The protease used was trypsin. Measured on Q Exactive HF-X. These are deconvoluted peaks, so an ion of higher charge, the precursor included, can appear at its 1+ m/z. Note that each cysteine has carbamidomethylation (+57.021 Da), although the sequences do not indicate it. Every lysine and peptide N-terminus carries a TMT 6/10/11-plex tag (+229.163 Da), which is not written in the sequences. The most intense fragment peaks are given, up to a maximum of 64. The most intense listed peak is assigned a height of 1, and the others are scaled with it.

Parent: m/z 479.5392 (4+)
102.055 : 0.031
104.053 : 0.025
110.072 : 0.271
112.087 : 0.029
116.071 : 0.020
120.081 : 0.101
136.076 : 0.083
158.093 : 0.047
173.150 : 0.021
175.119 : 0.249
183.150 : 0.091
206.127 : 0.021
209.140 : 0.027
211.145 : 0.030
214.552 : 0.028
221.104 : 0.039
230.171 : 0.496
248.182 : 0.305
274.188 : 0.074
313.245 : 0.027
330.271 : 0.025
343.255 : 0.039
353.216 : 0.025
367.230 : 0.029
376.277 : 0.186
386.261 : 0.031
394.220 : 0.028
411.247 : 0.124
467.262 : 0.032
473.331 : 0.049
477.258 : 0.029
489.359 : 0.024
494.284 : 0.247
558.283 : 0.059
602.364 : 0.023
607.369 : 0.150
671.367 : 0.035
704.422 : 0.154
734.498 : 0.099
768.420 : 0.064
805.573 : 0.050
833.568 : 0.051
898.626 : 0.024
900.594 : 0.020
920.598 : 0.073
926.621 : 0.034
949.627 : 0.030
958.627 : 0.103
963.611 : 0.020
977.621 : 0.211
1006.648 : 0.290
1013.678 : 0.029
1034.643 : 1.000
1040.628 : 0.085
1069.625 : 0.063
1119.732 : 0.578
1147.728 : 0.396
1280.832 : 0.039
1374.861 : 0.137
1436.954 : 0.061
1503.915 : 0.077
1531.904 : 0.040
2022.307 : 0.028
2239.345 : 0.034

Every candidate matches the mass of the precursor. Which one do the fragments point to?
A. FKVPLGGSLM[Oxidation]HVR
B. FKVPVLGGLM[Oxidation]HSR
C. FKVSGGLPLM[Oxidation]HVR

C
b and y ions matched in the spectrum: 8 for A, 3 for B and 13 for C.

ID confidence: high, 99%
Peaks accounted for: 104.053 = immonium M, 110.072 = immonium H, 112.087 = immonium R-NH3, 120.081 = immonium F, 158.093 = y1-NH3+, 175.119 = y1+, 183.150 = internal LP-CO, 206.127 = y3++, 211.145 = internal LP, 230.171 = whole tag, 274.188 = y2+, 394.220 = y3-NH3+, 411.247 = y3+, 494.284 = y4-CH4SO+, 558.283 = y4+, 607.369 = y5-CH4SO+, 671.367 = y5+, 704.422 = y6-CH4SO+, 734.498 = b2+, 768.420 = y6+, 805.573 = a3+, 833.568 = b3+, 920.598 = b4+, 949.627 = a5+, 977.621 = b5+, 1006.648 = a6+, 1034.643 = b6+, 1119.732 = a7+, 1147.728 = b7+